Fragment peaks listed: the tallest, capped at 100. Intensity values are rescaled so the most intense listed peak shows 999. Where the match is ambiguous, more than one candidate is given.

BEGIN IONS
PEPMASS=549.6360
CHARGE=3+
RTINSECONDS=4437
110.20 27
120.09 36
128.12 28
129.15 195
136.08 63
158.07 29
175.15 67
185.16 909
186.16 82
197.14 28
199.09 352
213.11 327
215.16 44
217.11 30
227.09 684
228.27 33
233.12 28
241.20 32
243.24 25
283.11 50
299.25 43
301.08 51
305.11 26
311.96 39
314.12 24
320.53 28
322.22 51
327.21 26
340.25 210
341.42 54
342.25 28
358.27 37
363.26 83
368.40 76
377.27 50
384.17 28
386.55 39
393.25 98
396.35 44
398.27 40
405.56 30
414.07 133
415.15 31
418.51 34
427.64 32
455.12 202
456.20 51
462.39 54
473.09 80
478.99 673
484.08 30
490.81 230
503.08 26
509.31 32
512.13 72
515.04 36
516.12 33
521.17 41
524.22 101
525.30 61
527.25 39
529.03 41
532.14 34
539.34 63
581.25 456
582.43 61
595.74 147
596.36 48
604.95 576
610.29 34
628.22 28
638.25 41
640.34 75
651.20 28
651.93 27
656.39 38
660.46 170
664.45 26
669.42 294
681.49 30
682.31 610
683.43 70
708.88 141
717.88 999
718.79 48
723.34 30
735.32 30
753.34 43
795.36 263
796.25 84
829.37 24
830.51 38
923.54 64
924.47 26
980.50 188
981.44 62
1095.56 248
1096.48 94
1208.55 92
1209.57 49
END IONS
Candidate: VLPELN[+0.9840]GKLTGMAFR
Probability correct: 90%
Could also be: none close
Modifications: deamidation on N6
Formula: C74H123N19O21S
Error: +0.0 ppm
Explained intensity: 63%
Measured neutral mass: 1645.886 Da
Assignments: 717.88 [y13^2] | 185.16 [a2] | 478.99 [y13^3] | 682.31 [y6] | 604.95 [y11^2] | 581.25 [y5] | 213.11 [b2] | 669.42 [y12^2] | 795.36 [y7] | 1095.56 [y10] | 490.81 [y9^2] | 980.50 [y9] | 660.46 [y12-H2O^2] | 595.74 [y11-H2O^2] | 708.88 [y13-H2O^2] | 524.22 [y4] | 393.25 [y3] | 1096.48 [y10 isotope] | 1208.55 [y11] | 796.25 [y7 isotope] | 683.43 [y6 isotope] | 175.15 [y1] | 923.54 [y8] | 981.44 [y9 isotope] | 582.43 [y5 isotope] | 462.39 [y8^2] | 322.22 [y2] | 1209.57 [y11 isotope] | 398.27 [y7^2] | 120.09 [immonium F] | 158.07 [y1-NH3] | 305.11 [y2-NH3] | 924.47 [y8 isotope]

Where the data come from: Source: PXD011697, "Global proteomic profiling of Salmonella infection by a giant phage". The sample material stems from Salmonella phage SPN3US. Recorded for this sample: material: cells; medium: M9CA medium with glucose. Peptides were generated by digestion with trypsin. Run on Orbitrap Fusion Lumos. Fragments were measured at unit resolution, so match them within 0.5 m/z.